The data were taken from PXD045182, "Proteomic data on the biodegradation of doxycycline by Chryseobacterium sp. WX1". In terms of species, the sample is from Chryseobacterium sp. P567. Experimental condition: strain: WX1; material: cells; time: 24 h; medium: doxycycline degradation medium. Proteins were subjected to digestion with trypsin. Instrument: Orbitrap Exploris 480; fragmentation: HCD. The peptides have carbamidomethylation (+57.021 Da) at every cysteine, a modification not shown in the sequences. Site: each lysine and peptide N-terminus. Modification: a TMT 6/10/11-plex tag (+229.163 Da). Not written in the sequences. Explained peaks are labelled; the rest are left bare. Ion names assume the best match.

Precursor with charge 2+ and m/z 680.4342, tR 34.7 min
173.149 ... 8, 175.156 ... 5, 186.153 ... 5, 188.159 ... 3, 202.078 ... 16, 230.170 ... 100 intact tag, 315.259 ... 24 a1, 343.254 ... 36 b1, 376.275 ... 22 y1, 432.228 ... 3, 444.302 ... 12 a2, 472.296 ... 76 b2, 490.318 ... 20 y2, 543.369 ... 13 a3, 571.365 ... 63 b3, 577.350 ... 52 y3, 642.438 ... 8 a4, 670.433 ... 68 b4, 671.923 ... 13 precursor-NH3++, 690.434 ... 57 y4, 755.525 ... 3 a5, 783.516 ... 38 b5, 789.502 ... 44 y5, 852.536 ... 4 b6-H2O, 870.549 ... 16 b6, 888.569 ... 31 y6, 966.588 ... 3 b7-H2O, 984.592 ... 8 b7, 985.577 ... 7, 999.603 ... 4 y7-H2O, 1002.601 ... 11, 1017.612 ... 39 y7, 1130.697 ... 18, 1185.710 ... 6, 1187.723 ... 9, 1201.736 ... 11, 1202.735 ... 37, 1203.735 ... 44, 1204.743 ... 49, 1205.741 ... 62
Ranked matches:
1. LEVVLSNK, 99%
Mods: only the fixed ones | Error: -0.0 ppm | Cleavages seen: 7 of 7